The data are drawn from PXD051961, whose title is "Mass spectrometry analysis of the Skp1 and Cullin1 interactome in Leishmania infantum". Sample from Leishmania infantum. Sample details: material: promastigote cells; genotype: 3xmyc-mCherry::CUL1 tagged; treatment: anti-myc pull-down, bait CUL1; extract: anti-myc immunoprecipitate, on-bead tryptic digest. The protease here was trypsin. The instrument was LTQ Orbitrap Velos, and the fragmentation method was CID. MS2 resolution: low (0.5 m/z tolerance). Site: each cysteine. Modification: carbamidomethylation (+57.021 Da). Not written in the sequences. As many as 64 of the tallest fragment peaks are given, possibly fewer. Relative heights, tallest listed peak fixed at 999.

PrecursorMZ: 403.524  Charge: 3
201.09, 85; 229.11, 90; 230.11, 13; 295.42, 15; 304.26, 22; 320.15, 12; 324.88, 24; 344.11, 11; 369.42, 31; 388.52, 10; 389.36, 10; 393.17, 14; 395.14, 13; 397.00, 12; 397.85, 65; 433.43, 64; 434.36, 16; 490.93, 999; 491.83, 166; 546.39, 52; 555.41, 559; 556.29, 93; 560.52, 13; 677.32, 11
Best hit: VEDFEREER
Certainty: firm, 99%
Mods: none
Elemental formula: C50H77N15O20
Calculated mass: 1207.5469 Da
Bond coverage: 3 of 8
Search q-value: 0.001
Order not fixed by the main ion series: D3-E7, E8-R9
Fragment annotation:
- 201.09: a2
- 229.11: b2
- 304.26: y2
- 397.85: p-H2O³⁺
- 490.93: y7²⁺
- 546.39: y8-H2O²⁺
- 555.41: y8²⁺